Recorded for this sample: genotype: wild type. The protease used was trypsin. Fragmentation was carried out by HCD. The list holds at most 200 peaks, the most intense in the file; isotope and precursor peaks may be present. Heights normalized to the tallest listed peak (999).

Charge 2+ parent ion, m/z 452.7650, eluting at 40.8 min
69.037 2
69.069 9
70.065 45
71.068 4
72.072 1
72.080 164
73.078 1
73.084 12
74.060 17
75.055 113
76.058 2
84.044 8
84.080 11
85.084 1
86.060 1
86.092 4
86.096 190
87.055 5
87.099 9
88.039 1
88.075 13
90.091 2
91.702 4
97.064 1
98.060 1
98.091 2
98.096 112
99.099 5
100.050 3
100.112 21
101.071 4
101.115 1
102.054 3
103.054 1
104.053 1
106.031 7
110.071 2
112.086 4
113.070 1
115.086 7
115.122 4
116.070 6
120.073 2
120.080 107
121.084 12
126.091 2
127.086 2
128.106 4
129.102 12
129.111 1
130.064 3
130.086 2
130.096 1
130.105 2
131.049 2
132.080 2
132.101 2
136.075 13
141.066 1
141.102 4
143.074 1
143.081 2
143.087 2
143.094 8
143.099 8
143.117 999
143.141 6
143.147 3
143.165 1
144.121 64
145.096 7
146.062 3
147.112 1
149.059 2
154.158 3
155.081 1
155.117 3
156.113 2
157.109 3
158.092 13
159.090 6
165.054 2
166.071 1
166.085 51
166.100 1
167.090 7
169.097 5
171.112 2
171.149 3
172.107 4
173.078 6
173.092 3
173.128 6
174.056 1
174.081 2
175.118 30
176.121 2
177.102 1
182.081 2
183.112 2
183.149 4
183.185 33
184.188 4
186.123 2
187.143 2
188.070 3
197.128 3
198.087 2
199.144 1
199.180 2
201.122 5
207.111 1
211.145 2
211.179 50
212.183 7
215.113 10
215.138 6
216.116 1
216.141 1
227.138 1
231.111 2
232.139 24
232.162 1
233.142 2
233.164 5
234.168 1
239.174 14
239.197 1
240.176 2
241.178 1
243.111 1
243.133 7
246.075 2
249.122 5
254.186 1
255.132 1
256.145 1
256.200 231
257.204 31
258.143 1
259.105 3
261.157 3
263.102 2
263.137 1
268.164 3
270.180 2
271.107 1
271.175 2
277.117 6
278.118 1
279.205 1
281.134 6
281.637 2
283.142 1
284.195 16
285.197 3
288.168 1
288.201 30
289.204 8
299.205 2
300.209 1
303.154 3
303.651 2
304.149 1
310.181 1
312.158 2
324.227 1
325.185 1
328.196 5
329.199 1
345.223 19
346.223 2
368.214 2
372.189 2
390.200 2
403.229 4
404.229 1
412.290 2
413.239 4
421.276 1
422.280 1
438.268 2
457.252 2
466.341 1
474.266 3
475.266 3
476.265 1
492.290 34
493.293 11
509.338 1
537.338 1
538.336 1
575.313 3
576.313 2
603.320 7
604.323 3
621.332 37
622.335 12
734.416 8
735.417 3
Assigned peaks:
175.118 → y(1)
232.139 → y(2)
345.223 → y(3)
492.290 → y(4)
621.332 → y(5)
734.416 → y(6)
171.112 → b(1)
284.195 → b(2)
413.239 → b(3)
157.109 → y(1)-H2O
158.092 → y(1)-NH3
215.113 → y(2)-NH3
328.196 → y(3)-NH3
475.266 → y(4)-NH3
603.320 → y(5)-H2O
143.117 → a(1)
256.200 → a(2)
215.138 → int. LE-CO
233.164 → int. FL-CO
243.133 → int. LE
249.122 → int. EF-CO
259.105 → int. EF-H2O
261.157 → int. FL
277.117 → int. EF
372.189 → int. LEF-H2O
390.200 → int. LEF
84.044 → imm. E-H2O
86.096 → imm. L/I
102.054 → imm. E
112.086 → imm. R-NH3
120.080 → imm. F
87.099 → imm. L/I isotope
121.084 → imm. F isotope
176.121 → y(1) isotope
216.116 → y(2)-NH3 isotope
216.141 → int. LE-CO isotope
233.142 → y(2) isotope
234.168 → int. FL-CO isotope
257.204 → a(2) isotope
278.118 → int. EF isotope
285.197 → b(2) isotope
329.199 → y(3)-NH3 isotope
346.223 → y(3) isotope
476.265 → y(4)-NH3 isotope
493.293 → y(4) isotope
604.323 → y(5)-H2O isotope
622.335 → y(5) isotope
735.417 → y(6) isotope
Sequence: (+57.02)-ILEFLGR (75%); else something unlisted (25%)
Measured neutral mass: 903.515 Da